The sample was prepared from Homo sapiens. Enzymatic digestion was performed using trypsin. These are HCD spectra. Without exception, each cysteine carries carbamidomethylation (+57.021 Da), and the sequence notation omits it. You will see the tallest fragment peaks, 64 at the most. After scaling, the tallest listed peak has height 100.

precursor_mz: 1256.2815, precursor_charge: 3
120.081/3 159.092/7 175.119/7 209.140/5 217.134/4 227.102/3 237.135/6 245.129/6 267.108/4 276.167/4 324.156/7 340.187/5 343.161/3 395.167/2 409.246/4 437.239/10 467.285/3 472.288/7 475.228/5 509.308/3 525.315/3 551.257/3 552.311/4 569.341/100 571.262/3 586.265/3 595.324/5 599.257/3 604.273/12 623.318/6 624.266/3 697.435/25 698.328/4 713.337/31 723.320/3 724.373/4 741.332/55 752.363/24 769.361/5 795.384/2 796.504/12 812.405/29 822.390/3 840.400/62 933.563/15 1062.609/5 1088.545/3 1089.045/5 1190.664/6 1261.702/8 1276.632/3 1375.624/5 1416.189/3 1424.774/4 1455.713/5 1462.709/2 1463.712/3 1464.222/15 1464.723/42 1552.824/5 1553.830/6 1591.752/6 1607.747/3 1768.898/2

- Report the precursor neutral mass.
  Mass (neutral) 3765.823 Da, computed as (m/z − 1.00728) × 3.

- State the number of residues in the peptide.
  Number of residues: 33.

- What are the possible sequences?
  AAFGGAEHVPPELWEPFYTDQYAQEHVKPPVTR - 99%

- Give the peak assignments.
  - F immonium, 120.081
- W immonium, 159.092
- y1, 175.119
- HV-CO internal, 209.140
- PF-CO internal, 217.134
- PE internal, 227.102
- HV internal, 237.135
- PF internal, 245.129
- EH internal, 267.108
- y2, 276.167
- PPE internal, 324.156
- PEL internal, 340.187
- QEH internal, 395.167
- PPEL internal, 437.239
- y8^2, 467.285
- y4, 472.288
- b6, 475.228
- y5-NH3, 552.311
- y5, 569.341
- b7-H2O, 586.265
- b7, 604.273
- PPELW internal, 623.318
- PFYTD internal, 624.266
- y6, 697.435
- a8, 713.337
- b8-H2O, 723.320
- b8, 741.332
- PPELWE internal, 752.363
- y7, 796.504
- a9, 812.405
- b9-H2O, 822.390
- b9, 840.400
- y8, 933.563
- y9, 1062.609
- y18^2, 1088.545
- y18^2 M+1, 1089.045
- y10, 1190.664
- y11, 1261.702
- b13, 1276.632
- y12, 1424.774
- y24-NH3^2, 1455.713
- b14, 1462.709
- b14 M+1, 1463.712
- y24^2, 1464.222
- y24^2 M+1, 1464.723
- y13, 1552.824
- y13 M+1, 1553.830
- b15, 1591.752
- y15, 1768.898

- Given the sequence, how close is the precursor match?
  Error +0.3 ppm vs. calculated m/z 1256.2811.